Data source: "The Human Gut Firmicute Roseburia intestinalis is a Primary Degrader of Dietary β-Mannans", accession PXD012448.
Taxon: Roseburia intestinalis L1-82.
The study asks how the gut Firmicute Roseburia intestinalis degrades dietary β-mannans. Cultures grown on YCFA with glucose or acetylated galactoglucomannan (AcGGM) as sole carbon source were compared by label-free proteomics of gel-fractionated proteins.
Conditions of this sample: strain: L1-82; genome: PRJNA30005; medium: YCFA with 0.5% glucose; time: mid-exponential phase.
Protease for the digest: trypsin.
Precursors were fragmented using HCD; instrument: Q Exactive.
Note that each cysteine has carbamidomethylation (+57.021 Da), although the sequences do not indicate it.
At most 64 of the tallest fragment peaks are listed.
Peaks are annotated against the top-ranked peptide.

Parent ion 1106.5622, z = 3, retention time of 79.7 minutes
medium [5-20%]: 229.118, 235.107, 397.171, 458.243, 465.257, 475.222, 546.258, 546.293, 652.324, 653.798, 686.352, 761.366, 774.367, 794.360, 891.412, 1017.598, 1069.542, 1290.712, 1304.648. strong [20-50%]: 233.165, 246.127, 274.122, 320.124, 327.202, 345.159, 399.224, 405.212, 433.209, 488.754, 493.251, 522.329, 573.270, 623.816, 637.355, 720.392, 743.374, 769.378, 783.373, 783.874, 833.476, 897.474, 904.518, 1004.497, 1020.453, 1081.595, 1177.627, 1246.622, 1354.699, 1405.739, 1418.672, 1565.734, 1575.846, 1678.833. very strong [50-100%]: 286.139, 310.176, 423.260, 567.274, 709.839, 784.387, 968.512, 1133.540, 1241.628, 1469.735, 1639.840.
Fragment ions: {"229.118": "internal-LD", "246.127": "internal-IC-CO", "274.122": "internal-IC", "286.139": "internal-LGD", "310.176": "y2", "320.124": "internal-GDF", "345.159": "internal-CLA", "399.224": "internal-IGLD", "423.260": "y3", "433.209": "internal-LGDF", "458.243": "internal-ICLA", "465.257": "a5", "475.222": "internal-IM(ox)DV", "493.251": "b5", "522.329": "y4", "567.274": "b11²⁺", "623.816": "b12²⁺", "637.355": "y5", "652.324": "b13²⁺", "709.839": "b14²⁺", "720.392": "y6-CH4SO", "774.367": "b15-H2O²⁺", "783.373": "b15²⁺", "783.874": "b15²⁺+i", "784.387": "y6", "794.360": "b8", "833.476": "y7-CH4SO", "891.412": "b9", "897.474": "y7", "904.518": "y8-CH4SO", "968.512": "y8", "1004.497": "b10", "1017.598": "y9-CH4SO", "1069.542": "b11-CH4SO", "1081.595": "y9", "1133.540": "b11", "1177.627": "y10-CH4SO", "1241.628": "y10", "1246.622": "b12", "1290.712": "y11-CH4SO", "1354.699": "y11", "1405.739": "y12-CH4SO", "1418.672": "b14", "1469.735": "y12", "1565.734": "b15", "1575.846": "y14-CH4SO", "1639.840": "y14", "1678.833": "b16"}
Possible sequences:
  LGANHPM(ox)GPLELGDFIGLDICLAIM(ox)DVLYK 0.99
Matched intensity: 86% | Cleavages seen: 21 of 29 | Neutral mass: 3316.665 Da